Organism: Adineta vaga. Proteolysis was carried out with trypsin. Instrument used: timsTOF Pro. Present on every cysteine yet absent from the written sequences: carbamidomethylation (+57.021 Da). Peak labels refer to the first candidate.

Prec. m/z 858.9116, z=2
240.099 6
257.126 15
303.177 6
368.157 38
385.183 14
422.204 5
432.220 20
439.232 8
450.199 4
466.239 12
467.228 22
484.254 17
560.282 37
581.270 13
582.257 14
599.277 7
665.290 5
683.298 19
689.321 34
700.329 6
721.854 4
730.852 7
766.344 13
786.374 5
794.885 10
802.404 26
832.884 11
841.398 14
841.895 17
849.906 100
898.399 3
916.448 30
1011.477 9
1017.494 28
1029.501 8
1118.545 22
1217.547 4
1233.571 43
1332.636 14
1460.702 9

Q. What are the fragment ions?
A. 303.177 (y2+ +QR), 432.220 (y3+ +E), 560.282 (y4+ +Q), 689.321 (y5+ +E), 802.404 (y6+ +L), 916.448 (y7+ +N), 1017.494 (y8+ +T), 1118.545 (y9+ +T), 1233.571 (y10+ +D), 1332.636 (y11+ +V), 1460.702 (y12+ +Q), 730.852 (y12++), 794.885 (y13++ +Q), 257.126 (b2+ +QQ), 385.183 (b3+ +Q), 484.254 (b4+ +V), 599.277 (b5+ +D), 700.329 (b6+ +T), 721.854 (y12-H2O++), 786.374 (y13-NH3++), 240.099 (b2-NH3+), 368.157 (b3-NH3+), 466.239 (b4-H2O+), 467.228 (b4-NH3+), 581.270 (b5-H2O+), 582.257 (b5-NH3+), 683.298 (b6-NH3+), 898.399 (b8-NH3+), 1011.477 (b9-NH3+), 849.906 (prec-H2O++)

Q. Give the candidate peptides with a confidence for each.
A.
  QQQVDTTNLEQEQR: 99%